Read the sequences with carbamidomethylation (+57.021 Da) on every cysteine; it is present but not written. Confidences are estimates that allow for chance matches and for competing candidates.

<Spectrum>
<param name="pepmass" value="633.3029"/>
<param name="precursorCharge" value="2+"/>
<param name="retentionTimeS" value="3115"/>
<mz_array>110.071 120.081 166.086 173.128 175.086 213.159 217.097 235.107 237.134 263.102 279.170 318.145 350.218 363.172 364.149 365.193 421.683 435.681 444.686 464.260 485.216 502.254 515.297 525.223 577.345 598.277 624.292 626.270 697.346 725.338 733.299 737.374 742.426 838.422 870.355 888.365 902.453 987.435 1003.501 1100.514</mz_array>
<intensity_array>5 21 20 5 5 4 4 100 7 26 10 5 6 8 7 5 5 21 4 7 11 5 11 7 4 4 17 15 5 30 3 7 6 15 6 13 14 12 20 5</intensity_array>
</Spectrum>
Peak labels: 166.086 = y(1); 279.170 = y(2); 515.297 = y(4); 742.426 = y(6); 902.453 = y(7); 1003.501 = y(8); 502.254 = y(8)^2; 263.102 = b(2); 364.149 = b(3); 888.365 = b(7); 444.686 = b(7)^2; 987.435 = b(8); 1100.514 = b(9); 733.299 = b(6)-18; 870.355 = b(7)-18; 435.681 = b(7)-18^2; 485.216 = b(8)-18^2; 235.107 = a(2); 624.292 = prec-18^2; 213.159 = int VL; 237.134 = int HV; 350.218 = int LHV; 365.193 = int NLH; 464.260 = int NLHV; 525.223 = int CNLH; 110.071 = immonium H; 120.081 = immonium F
Peptide call: DFTCNLHVLF - 0.99
Precursor mass error: +0.2 ppm | Bonds covered: 7 of 9 | Neutral mass: 1264.591 Da | Peptide ends: one end was not made by the enzyme

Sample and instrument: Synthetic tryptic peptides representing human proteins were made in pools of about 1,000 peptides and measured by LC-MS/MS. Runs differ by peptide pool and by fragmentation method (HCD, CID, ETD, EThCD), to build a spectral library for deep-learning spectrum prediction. Experimental condition: run type: standard; material: synthetic tryptic peptide pool. For these measurements the instrument was Orbitrap Fusion ETD and fragmentation was done by HCD. These are synthetic peptides, not a digest.